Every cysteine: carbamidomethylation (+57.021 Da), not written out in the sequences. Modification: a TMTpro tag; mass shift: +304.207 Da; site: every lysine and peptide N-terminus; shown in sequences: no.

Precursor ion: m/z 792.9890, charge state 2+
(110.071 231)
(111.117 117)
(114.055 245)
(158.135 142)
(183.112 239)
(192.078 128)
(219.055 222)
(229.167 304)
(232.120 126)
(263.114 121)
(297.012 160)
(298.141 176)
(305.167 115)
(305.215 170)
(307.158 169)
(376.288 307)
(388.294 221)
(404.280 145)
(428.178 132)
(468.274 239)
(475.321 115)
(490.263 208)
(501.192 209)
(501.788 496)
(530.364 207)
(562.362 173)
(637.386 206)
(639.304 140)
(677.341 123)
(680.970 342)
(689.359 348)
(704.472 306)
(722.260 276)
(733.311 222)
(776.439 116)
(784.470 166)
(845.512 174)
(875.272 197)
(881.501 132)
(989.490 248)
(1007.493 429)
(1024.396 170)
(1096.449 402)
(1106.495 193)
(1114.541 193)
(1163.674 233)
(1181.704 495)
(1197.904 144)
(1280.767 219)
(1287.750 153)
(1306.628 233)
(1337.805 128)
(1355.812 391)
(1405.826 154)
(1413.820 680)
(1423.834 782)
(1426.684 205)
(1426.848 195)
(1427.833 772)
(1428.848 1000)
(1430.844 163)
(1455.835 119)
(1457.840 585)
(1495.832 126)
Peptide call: VASYGVKPR - highly likely
Modified residues: only the fixed ones
Chemical formula: C60[13C]14H123N15[15N]4O18
Calculated monoisotopic mass: 1583.9645 Da
Error: -0.6 ppm
Share of listed intensity explained: 14%
Backbone bonds with an ion: 4 of 8
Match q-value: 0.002
Species: Homo sapiens
Precursor neutral mass: 1583.963 Da
Order not shown by the fragments: Y4-V6, K7-R9
Labelled peaks:
1181.704,y8
376.288,a1
704.472,y3
1163.674,y8-H2O
562.362,b3
305.215,whole tag
784.470,p-NH3++
404.280,b1
881.501,b6
475.321,b2

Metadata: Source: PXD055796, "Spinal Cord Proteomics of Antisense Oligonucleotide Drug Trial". The sample is from Homo sapiens. Recorded for this sample: run type: fraction series; material: spinal cord tissue; extract: high-pH reversed-phase peptide fraction; fraction: 25. The peptides come from proteins digested with trypsin. Precursors were fragmented using HCD; instrument: Orbitrap Astral.